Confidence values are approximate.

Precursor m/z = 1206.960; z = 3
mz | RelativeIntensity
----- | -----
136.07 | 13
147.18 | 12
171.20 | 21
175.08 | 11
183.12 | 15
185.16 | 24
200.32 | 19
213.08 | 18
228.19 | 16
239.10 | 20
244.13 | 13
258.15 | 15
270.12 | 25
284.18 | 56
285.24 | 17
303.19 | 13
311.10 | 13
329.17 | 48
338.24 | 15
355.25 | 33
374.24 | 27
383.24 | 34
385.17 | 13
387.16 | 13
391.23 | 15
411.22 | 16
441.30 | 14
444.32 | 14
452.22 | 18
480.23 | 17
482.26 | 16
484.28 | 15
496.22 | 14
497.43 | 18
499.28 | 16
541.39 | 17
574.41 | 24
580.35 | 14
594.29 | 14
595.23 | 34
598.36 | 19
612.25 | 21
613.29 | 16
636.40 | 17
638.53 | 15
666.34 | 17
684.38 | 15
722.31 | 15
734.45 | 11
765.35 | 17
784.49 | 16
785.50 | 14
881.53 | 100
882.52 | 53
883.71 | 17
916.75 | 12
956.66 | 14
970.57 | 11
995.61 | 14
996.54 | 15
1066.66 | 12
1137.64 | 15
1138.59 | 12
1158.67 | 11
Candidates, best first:
1. IGLVNDVYDDAEASLAAAHATAAEIAANPPLTVAGVK	90%
Modifications: none; Molecular formula: C159H256N42O54; Calculated monoisotopic mass: 3617.8577 Da; Share of listed intensity explained: 47%; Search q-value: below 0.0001; Neutral mass: 3617.858 Da; Order not fixed by the main ion series: I1-G2, V7-I25, P30-L31, T32-V33, G35-V36
Ion assignments: Y immonium (136.07) | y1 (147.18) | b2 (171.20) | y2-H2O (228.19) | b3 (284.18) | y3 (303.19) | a4 (355.25) | y4 (374.24) | b4 (383.24) | y9++ (441.30) | b5-NH3 (480.23) | b5 (497.43) | y6 (574.41) | b6-H2O (594.29) | b6-NH3 (595.23) | b6 (612.25) | y8 (784.49) | y9 (881.53) | y9 13C (882.52) | y10 (995.61) | y11 (1066.66) | y12 (1137.64) | y12 13C (1138.59)

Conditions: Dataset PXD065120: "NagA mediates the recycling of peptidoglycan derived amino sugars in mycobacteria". The sample was taken from Mycolicibacterium smegmatis. Sample conditions: material: whole cells; medium: Middlebrook 7H9; time: mid-exponential phase (OD600 0.8); genotype: nagA deletion mutant. Digestion enzyme: trypsin. Data were collected on Orbitrap Fusion. Fragment masses are of low resolution, good to about 0.5 m/z.